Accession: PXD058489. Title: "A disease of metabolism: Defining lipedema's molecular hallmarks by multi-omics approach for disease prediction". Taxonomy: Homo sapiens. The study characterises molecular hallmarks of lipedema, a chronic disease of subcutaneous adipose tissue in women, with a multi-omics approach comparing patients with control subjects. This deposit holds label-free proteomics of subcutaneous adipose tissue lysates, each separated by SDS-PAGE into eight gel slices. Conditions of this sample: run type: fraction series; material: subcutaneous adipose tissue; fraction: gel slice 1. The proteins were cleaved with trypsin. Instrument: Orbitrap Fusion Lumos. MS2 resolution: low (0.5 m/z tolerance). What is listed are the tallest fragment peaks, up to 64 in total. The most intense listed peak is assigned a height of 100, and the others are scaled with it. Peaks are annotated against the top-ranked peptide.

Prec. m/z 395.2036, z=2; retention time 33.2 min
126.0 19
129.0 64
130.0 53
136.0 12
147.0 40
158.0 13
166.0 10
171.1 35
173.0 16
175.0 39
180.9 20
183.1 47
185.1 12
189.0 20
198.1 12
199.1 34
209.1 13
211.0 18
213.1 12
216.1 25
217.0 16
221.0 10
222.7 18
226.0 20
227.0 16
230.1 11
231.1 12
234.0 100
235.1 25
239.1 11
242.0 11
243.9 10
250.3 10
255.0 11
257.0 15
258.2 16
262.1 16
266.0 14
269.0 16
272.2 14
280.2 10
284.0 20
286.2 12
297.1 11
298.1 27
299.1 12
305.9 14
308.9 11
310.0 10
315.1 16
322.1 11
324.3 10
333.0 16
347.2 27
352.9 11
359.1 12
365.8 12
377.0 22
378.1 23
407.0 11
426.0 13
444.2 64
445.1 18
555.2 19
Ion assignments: y1-H2O (129.0) | y1 (147.0) | a2 (189.0) | b2-H2O (199.1) | y2 (234.0) | y3 (347.2) | y4 (444.2) | y4 M+1 (445.1)
Candidates, best first:
#1 ESEPLSK [99%]
PTMs: none
Monoisotopic mass: 788.3916 Da
Mass error: +1.3 ppm
Matched intensity: 28%
Cleavages seen: 4 of 6
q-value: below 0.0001
Organism: Homo sapiens
Observed mass: 788.393 Da